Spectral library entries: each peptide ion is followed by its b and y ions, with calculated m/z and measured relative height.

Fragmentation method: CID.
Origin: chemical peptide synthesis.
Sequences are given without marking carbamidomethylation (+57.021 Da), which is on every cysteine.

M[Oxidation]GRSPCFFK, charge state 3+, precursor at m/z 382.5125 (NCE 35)
> 147.113;1 "y1+"
> 181.086;1 "b3++"
> 205.064;1 "b2+"
> 221.128;1 "y3++"
> 224.602;1 "b4++"
> 273.129;1 "b5++"
> 294.181;1 "y2+"
> 301.144;1 "y4++"
> 349.670;2 "y5++"
> 353.144;2 "b6++"
> 361.165;100 "b3+"
> 426.678;1 "b7++"
> 441.250;8 "y3+"
> 448.197;1 "b4+"
> 471.237;1 "y7++"
> 499.747;5 "y8++"
> 500.212;5 "b8++"
> 545.250;1 "b5+"
> 601.280;1 "y4+"
> 698.333;1 "y5+"
> 705.281;1 "b6+"
> 785.365;1 "y6+"
> 852.349;1 "b7+"

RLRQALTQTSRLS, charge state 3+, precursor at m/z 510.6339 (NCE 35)
> 213.650;22 "b3++"
> 219.134;6 "y2+"
> 270.192;8 "b2+"
> 277.680;17 "b4++"
> 282.161;4 "y5++"
> 313.198;20 "b5++"
> 346.190;5 "y6++"
> 369.740;21 "b6++"
> 375.235;9 "y3+"
> 420.264;41 "b7++"
> 426.294;37 "b3+"
> 453.256;10 "y8++"
> 462.267;62 "y4+"
> 484.293;50 "b8++"
> 488.775;10 "y9++"
> 534.817;47 "b9++"
> 554.352;8 "b4+"
> 563.315;100 "y5+"
> 578.333;33 "b10++"
> 625.389;17 "b5+"
> 630.855;13 "y11++"
> 656.384;17 "b11++"
> 687.397;62 "y12++"
> 691.373;74 "y6+"
> 712.926;11 "b12++"
> 738.473;51 "b6+"
> 792.421;73 "y7+"
> 839.521;1 "b7+"
> 905.505;15 "y8+"
> 967.580;1 "b8+"
> 976.542;13 "y9+"
> 1068.627;1 "b9+"
> 1104.601;8 "y10+"
> 1155.659;1 "b10+"

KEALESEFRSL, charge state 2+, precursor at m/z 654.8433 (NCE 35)
> 219.134;2 "y2+"
> 258.145;11 "b2+"
> 286.158;1 "b5++"
> 326.177;1 "y5++"
> 329.182;9 "b3+"
> 375.235;9 "y3+"
> 394.195;1 "b7++"
> 434.214;1 "y7++"
> 442.266;20 "b4+"
> 490.756;1 "y8++"
> 522.303;84 "y4+"
> 526.275;2 "y9++"
> 545.780;51 "b9++"
> 571.309;31 "b5+"
> 589.296;25 "b10++"
> 590.796;3 "y10++"
> 651.346;1 "y5+"
> 738.378;100 "y6+"
> 787.383;25 "b7+"
> 867.421;83 "y7+"
> 934.452;6 "b8+"
> 980.505;35 "y8+"
> 1051.542;98 "y9+"
> 1090.553;1 "b9+"
> 1177.585;1 "b10+"
> 1180.584;80 "y10+"